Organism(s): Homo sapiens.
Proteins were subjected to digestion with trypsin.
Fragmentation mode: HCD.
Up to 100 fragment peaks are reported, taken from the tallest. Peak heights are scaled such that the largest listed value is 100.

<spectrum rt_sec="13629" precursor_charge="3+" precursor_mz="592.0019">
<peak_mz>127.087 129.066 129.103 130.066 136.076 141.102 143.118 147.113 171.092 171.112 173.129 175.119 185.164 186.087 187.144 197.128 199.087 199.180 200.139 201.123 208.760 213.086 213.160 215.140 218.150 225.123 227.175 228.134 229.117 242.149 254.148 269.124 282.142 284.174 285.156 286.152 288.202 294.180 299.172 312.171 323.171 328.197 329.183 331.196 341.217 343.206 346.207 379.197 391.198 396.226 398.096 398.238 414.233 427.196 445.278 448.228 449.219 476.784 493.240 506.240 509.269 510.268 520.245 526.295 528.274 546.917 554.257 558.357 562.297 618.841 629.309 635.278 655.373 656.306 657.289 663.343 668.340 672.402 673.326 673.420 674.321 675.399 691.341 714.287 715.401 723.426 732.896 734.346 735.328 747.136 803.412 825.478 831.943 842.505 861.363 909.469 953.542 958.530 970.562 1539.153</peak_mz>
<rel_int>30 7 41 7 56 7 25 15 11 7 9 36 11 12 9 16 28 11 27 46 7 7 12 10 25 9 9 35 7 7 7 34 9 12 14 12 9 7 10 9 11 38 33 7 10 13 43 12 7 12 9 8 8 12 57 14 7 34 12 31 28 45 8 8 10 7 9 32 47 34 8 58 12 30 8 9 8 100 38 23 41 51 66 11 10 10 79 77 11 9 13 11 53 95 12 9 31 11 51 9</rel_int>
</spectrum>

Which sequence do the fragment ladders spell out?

With a charge of 3+, the precursor at m/z 592.0019 amounts to 1772.984 Da as a neutral molecule.

The y ions, taken from the C-terminus, build up from water plus a proton (19.018):
y1 147.113: +128.095 = K
y2 218.150: +71.037 = A
y3 346.207: +128.057 = Q
y4 445.278: +99.071 = V
y5 558.357: +113.079 = L/I
y6 672.402: +114.045 = N
y8 842.505: +170.103 = maybe A + V, or G + L/I; order not shown
y9 970.562: +128.057 = Q
From: last y ion; to: whole peptide (MH+); difference: 803.43 = an unread stretch

Stepping through the b ions from the N-terminus, beginning from a proton (1.007):
b? 414.233: +413.226 = an unread stretch
b? 528.274: +114.041 = N
b? 691.341: +163.067 = Y

Given the precursor mass, the b ion at 691.341 and the y ion at 970.562 break bonds that are 113.10 apart: L/I

That gives [gap 413.226]NYLQ[gap 170.103]NLVQAK; these steps do not settle the rest. L = Leu or Ile.

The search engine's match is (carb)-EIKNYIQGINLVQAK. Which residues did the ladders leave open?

- (carb)-EIK: calculated 413.227, observed 413.226
- GI: calculated 170.106, observed 170.103
Whole peptide: calculated 1772.978 Da, measured 1772.984.

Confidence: 0.99
Fragment matches: y(1) (147.113); y(2) (218.150); y(3) (346.207); y(4) (445.278); y(5) (558.357); y(6) (672.402); y(8) (842.505); y(9) (970.562); b(3) (414.233); b(4) (528.274); b(5) (691.341); y(1)-H2O (129.103); y(2)-H2O (200.139); y(2)-NH3 (201.123); y(3)-NH3 (329.183); y(6)-NH3 (655.373); y(6)-NH3(2+) (328.197); y(8)-NH3 (825.478); y(9)-NH3 (953.542); b(3)-H2O (396.226); b(4)-H2O (510.268); b(5)-H2O (673.326); b(5)-NH3 (674.321); a(5) (663.343); internal GIN (285.156); internal IQG (299.172); internal INL (341.217); internal NYI (391.198); internal GINL (398.238); Imm-Y (136.076)